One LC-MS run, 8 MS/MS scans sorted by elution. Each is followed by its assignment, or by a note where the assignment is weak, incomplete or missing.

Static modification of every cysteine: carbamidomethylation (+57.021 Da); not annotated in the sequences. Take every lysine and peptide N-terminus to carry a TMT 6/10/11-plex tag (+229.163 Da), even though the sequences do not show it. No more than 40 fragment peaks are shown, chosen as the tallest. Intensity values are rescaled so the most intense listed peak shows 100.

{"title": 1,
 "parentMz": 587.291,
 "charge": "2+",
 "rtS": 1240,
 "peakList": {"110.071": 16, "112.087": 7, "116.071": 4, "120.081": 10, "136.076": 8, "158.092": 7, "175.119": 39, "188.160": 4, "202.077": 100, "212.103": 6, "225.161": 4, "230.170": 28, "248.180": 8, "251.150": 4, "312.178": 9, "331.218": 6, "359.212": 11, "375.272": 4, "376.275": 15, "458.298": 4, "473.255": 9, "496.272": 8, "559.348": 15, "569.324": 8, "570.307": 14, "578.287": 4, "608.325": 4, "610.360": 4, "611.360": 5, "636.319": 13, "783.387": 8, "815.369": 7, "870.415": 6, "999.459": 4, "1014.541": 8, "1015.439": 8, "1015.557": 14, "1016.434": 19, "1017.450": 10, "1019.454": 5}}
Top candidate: ENYFSER [80%]; or anything else [20%]
Explained peaks: 175.12: y1 | 230.17: cleaved tag | 636.32: b3 | 359.21: b1 | 120.08: Imm-F | 473.26: b2 | 136.08: Imm-Y | 783.39: b4 | 112.09: Imm-R-NH3 | 158.09: y1-NH3 | 815.37: y6 | 870.42: b5 | 331.22: a1 | 578.29: precursor-H2O(2+) | 999.46: b6 | 608.33: a3

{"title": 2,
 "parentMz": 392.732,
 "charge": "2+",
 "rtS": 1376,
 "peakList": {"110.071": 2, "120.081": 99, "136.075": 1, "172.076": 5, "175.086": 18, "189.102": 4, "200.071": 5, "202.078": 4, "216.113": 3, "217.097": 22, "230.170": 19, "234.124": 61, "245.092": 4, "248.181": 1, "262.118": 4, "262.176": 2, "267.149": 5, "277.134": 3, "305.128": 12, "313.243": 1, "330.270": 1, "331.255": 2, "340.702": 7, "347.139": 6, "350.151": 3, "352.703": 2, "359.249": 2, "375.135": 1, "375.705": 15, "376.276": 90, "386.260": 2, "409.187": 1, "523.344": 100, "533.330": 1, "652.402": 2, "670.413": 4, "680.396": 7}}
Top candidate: unknown

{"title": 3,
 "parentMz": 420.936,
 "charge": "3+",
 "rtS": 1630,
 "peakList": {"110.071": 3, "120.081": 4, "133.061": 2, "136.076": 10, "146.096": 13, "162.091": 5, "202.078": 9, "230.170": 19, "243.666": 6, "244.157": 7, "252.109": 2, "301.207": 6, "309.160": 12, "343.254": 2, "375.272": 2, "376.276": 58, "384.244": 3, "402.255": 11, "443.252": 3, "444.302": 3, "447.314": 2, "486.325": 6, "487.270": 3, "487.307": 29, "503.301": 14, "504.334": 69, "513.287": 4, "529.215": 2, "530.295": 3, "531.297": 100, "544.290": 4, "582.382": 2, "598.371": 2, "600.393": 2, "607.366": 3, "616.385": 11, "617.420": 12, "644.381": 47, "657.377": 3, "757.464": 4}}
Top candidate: ATEILQK [95%]
Theoretical neutral mass: 1259.7855 Da
Intensity explained: 80%
Explained peaks: 531.30: b3 | 504.33: y2 | 376.28: y1 | 644.38: b4 | 487.31: y2-NH3 | 230.17: cleaved tag | 503.30: a3 | 617.42: y3 | 616.39: a4 | 402.26: b2 | 244.16: y2-NH3(2+) | 301.21: b1 | 486.33: y2-H2O | 757.46: b5 | 513.29: b3-H2O | 384.24: b2-H2O | 600.39: y3-NH3

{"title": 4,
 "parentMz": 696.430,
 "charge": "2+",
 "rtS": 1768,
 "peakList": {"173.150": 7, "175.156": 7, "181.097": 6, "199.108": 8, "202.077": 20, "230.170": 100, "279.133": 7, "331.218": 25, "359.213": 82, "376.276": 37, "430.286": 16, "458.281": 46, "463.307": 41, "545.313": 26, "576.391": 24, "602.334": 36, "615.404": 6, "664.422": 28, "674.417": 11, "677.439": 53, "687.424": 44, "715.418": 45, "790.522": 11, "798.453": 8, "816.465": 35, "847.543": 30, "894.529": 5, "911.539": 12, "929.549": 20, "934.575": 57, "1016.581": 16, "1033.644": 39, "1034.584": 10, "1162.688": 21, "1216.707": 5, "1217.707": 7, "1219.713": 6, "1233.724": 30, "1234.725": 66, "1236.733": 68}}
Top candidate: EVSGITLSK [99%]
Theoretical neutral mass: 1390.8437 Da
Intensity explained: 72%
Explained peaks: 230.17: cleaved tag | 359.21: b1 | 934.58: y7 | 677.44: y4 | 458.28: b2 | 715.42: b5 | 687.42: precursor-H2O(2+) | 463.31: y2 | 1033.64: y8 | 376.28: y1 | 602.33: b4 | 816.47: b6 | 847.54: y6 | 545.31: b3 | 331.22: a1 | 576.39: y3 | 929.55: b7 | 1016.58: b8 | 430.29: a2 | 911.54: b7-H2O | 790.52: y5 | 798.45: b6-H2O

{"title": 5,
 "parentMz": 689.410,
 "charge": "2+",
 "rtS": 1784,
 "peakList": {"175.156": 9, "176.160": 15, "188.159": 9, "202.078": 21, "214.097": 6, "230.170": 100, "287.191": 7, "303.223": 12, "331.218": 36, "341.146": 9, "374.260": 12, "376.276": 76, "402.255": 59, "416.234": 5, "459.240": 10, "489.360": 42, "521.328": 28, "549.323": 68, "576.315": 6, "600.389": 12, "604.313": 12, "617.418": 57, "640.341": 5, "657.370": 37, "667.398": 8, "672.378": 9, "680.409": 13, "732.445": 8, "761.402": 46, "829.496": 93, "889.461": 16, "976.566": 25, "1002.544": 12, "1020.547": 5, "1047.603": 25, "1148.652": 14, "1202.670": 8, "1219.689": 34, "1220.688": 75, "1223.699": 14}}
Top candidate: TAFPDQLK [99%]
Theoretical neutral mass: 1376.8069 Da
Intensity explained: 71%
Explained peaks: 230.17: cleaved tag | 829.50: y5 | 376.28: y1 | 549.32: b3 | 402.26: b2 | 617.42: y3 | 761.40: b5 | 489.36: y2 | 331.22: b1 | 521.33: a3 | 976.57: y6 | 1047.60: y7 | 889.46: b6 | 680.41: precursor-H2O(2+) | 374.26: a2 | 600.39: y3-NH3 | 303.22: a1 | 1002.54: b7 | 341.15: internal PDQ | 732.45: y4

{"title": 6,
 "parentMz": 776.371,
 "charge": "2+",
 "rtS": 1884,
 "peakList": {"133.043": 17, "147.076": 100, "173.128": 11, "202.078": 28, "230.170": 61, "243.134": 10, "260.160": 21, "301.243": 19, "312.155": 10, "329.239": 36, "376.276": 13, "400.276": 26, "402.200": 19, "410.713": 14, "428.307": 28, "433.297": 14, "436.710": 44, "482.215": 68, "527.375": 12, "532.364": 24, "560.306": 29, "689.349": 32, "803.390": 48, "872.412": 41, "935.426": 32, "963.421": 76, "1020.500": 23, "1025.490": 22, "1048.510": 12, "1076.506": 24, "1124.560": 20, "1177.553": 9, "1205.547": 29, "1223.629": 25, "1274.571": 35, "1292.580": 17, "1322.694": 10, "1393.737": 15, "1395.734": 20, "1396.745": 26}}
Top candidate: GICENCLESLQ [99%]
Theoretical neutral mass: 1550.7272 Da
Intensity explained: 52%
Explained peaks: 147.08: y1 | 963.42: b6 | 230.17: cleaved tag | 803.39: b5 | 1274.57: b9-H2O | 689.35: b4 | 935.43: a6 | 560.31: b3 | 1205.55: b8 | 400.28: b2 | 1076.51: b7 | 260.16: y2 | 133.04: Imm-C(cam) | 1292.58: b9 | 1048.51: a7 | 243.13: y2-NH3 | 1177.55: a8

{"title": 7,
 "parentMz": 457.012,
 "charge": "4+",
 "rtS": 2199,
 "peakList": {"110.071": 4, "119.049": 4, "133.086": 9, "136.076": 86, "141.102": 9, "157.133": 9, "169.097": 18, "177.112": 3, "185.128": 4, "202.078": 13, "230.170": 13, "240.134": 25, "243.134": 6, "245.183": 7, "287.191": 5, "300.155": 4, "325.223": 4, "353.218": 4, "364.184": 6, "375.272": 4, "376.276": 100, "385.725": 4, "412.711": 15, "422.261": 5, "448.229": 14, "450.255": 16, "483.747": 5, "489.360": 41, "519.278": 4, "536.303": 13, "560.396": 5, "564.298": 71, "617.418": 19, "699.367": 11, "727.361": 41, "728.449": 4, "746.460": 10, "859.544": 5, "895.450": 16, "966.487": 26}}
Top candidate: GYNYPAALEGALK [99%]
Theoretical neutral mass: 1824.0187 Da
Intensity explained: 87%
Explained peaks: 376.28: y1 | 136.08: Imm-Y | 564.30: b3 | 727.36: b4 | 489.36: y2 | 966.49: b7 | 240.13: internal PAA | 617.42: y4 | 169.10: internal PA | 450.26: b2 | 895.45: b6 | 536.30: a3 | 230.17: cleaved tag | 699.37: a4 | 746.46: y5 | 141.10: internal PA-CO | 157.13: internal AL-CO | 245.18: y2(2+) | 243.13: internal LE | 560.40: y3 | 422.26: a2 | 859.54: y6 | 287.19: b1 | 300.16: internal LEG | 185.13: internal AL | 728.45: y5-H2O | 353.22: internal PAAL

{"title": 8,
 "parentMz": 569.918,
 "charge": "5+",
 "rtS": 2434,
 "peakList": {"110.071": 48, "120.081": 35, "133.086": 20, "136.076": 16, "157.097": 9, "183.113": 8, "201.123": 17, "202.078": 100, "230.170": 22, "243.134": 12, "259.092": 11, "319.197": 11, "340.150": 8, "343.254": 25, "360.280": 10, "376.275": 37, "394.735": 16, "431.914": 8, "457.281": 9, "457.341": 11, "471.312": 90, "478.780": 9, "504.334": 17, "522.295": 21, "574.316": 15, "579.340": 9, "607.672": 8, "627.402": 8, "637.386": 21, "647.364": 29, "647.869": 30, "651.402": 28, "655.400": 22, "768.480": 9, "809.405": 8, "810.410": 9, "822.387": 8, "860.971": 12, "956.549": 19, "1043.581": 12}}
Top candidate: LQPSLEEVAENIHLSPAHFQK [99%]
Theoretical neutral mass: 2844.5540 Da
Intensity explained: 71%
Explained peaks: 471.31: b2 | 110.07: Imm-H | 376.28: y1 | 120.08: Imm-F | 647.87: y9(2+) isotope | 647.36: y9(2+) | 651.40: y3 | 343.25: b1 | 655.40: b4 | 230.17: cleaved tag | 522.30: y7(2+) | 637.39: b4-H2O | 956.55: y6 | 201.12: internal SL | 504.33: y2 | 394.74: y4(2+) | 574.32: y13(3+) | 1043.58: y7 | 860.97: y13(2+) | 243.13: internal LE | 259.09: internal EE | 478.78: y6(2+) | 768.48: b5 | 183.11: internal SL-H2O | 431.91: y9(3+) | 627.40: a4

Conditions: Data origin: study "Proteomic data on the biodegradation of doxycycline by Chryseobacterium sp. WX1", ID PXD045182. In terms of species, the sample is from Chryseobacterium sp. P567. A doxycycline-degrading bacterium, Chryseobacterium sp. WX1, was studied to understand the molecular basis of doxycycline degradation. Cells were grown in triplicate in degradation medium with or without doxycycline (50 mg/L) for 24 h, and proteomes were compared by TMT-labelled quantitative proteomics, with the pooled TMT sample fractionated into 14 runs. Experimental condition: strain: WX1; material: cells; time: 24 h; medium: doxycycline degradation medium. The sample was digested using trypsin. Spectra were recorded on Orbitrap Exploris 480 using HCD fragmentation.